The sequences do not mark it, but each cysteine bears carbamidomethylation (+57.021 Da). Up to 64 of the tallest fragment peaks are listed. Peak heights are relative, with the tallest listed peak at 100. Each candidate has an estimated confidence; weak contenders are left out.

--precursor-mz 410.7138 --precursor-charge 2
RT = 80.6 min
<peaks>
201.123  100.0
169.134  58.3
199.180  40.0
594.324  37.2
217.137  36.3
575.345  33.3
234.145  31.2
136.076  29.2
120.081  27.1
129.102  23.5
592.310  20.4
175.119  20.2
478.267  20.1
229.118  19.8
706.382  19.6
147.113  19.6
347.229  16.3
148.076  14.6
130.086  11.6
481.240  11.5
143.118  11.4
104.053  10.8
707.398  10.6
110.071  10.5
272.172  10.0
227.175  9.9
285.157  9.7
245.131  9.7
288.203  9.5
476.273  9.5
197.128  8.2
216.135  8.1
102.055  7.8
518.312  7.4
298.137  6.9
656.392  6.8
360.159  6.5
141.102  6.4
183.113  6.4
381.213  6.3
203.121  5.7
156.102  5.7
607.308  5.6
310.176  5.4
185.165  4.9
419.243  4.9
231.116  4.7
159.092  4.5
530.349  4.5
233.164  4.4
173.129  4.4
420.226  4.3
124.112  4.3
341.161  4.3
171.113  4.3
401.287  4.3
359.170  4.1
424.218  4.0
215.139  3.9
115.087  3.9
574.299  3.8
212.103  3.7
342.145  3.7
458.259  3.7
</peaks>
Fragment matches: [(147.113, "y1+ +K"), (234.145, "y2+ +S"), (381.213, "y3+ +F"), (478.267, "y4+ +P"), (592.310, "y5+ +N"), (229.118, "b2+ +DI"), (129.102, "y1-H2O+"), (130.086, "y1-NH3+"), (216.135, "y2-H2O+"), (574.299, "y5-H2O+"), (201.123, "a2+"), (359.170, "int NPF"), (120.081, "immonium F")]
Potential peptides:
  DINPFSK | 0.98
PTMs: none
Formula: C37H57N9O12
Error: +0.5 ppm
Intensity explained: 34%
Backbone bonds with an ion: 5 of 6
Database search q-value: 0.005
Source protein: Nuclear receptor coactivator 7 (NCOA7, Q8NI08)
Location: 318-324
Protein's organism: Homo sapiens

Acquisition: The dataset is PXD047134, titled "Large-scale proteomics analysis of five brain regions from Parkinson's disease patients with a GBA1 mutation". The sample under study is from Homo sapiens. Recorded for this sample: material: brain tissue; clinical group: control. Proteins were subjected to digestion with trypsin. Data were collected with HCD fragmentation on Q Exactive HF.